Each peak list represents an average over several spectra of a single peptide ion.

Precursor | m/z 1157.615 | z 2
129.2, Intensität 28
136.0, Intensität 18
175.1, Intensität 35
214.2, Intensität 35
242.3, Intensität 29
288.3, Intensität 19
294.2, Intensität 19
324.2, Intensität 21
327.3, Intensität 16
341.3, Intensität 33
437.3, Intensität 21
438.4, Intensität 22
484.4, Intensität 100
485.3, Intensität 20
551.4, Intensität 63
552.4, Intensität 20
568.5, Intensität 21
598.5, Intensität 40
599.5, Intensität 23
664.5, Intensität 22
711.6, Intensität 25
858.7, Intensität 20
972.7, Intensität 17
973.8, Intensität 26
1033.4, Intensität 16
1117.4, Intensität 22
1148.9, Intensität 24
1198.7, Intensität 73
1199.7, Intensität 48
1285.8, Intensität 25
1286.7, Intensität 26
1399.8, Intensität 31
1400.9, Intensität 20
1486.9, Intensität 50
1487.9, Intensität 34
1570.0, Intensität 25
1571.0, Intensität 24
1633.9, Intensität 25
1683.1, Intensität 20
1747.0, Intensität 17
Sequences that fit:
1) QLVNLLM(+15.99)SNSPENFLNPVIR [99%]
Molecular formula: C102H168N28O31S
Intensity explained: 80%
Bond coverage: 15 of 19
Residues the ladder does not order: Q1-L2, N4-L5, P11-E12, P17-V18
Marked peaks: 484.4: y4 | 1198.7: y10 | 551.4: b5-NH3 | 1486.9: y13 | 1199.7: y10 M+1 | 598.5: y5 | 175.1: y1 | 214.2: a2 | 1487.9: y13 M+1 | 341.3: b3 | 1399.8: y12 | 242.3: b2 | 1286.7: y11 M+1 | 1285.8: y11 | 711.6: y6 | 1633.9: y14 | 1148.9: p-H2O^2+ | 438.4: b4-NH3 | 664.5: b6-NH3 | 568.5: b5 | 437.3: b4-H2O | 324.2: b3-NH3 | 485.3: y4 M+1 | 552.4: b5-NH3 M+1 | 1400.9: y12 M+1 | 858.7: y7 | 288.3: y2 | 1747.0: y15 | 972.7: y8

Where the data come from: Material from Zea mays was analysed. Fragmentation | HCD. Fragment masses are of low resolution, good to about 0.5 m/z.